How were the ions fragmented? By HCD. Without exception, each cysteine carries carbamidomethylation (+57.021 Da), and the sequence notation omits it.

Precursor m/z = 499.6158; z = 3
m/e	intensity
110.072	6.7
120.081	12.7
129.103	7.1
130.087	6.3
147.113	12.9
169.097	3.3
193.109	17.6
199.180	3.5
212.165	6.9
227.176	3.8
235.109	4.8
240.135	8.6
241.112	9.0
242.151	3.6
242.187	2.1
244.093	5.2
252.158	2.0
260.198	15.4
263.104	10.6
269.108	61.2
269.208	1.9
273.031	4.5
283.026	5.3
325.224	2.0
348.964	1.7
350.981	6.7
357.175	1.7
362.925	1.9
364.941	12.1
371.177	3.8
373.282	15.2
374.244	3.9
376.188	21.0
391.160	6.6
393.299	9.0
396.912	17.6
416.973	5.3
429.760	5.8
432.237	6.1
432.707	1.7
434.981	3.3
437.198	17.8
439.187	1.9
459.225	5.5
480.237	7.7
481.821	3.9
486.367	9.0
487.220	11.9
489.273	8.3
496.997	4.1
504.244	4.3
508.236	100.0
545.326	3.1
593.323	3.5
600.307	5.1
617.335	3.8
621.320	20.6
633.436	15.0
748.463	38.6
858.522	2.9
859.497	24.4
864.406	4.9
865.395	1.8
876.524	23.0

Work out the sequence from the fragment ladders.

The precursor, m/z 499.6158 with charge state 3+, has neutral mass 1495.826 Da.

y series read C-terminus first; origin at water plus a proton (19.018):
y1 147.113: +128.095 = K
y2 260.198: +113.085 = L/I
y3 373.282: +113.084 = L/I
y4 486.367: +113.085 = L/I
y5 633.436: +147.069 = F
y6 748.463: +115.027 = D
y7 876.524: +128.061 = Q
Last y ion to whole peptide (MH+): 620.31 = a gap, left open

b ions in order from the N-terminus, measured from a proton (1.007):
b2 269.108: +268.101 = possibly H + M
b4 437.198: +168.090 = possibly A + P
b5 508.236: +71.038 = A
b6 621.320: +113.084 = L/I
b8 864.406: +243.086 = possibly D + Q, or E + N, or G + W

Reading, N- to C-terminus: <gap 268.101><gap 168.090>ALQDFLLLK (unresolved stretches are given as masses). Read L as L or I.

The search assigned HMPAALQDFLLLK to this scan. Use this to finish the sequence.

The gap of 268.101 is HM, calculated 268.099.
The gap of 168.090 is PA, calculated 168.090.
Its calculated mass is 1495.822 Da, and the precursor gives 1495.826.

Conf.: 0.99
Fragment matches: 508.24 b5; 269.11 b2; 748.46 y6; 859.50 y7-NH3; 876.52 y7; 376.19 DFL internal; 621.32 b6; 437.20 b4; 260.20 y2; 373.28 y3; 633.44 y5; 147.11 y1; 120.08 F immonium; 263.10 DF internal; 486.37 y4; 241.11 a2; 240.14 PAA internal; 489.27 DFLL internal; 480.24 a5; 129.10 y1-H2O; 110.07 H immonium; 391.16 QDF internal; 130.09 y1-NH3; 429.76 y7-H2O^2; 244.09 QD internal; 864.41 b8; 235.11 DF-CO internal; 504.24 LQDF internal; 374.24 FLL internal; 227.18 LL internal; 371.18 MPAA internal; 242.15 LQ internal; 199.18 LL-CO internal; 593.32 a6; 169.10 PA internal; 242.19 y2-H2O; 432.71 b8^2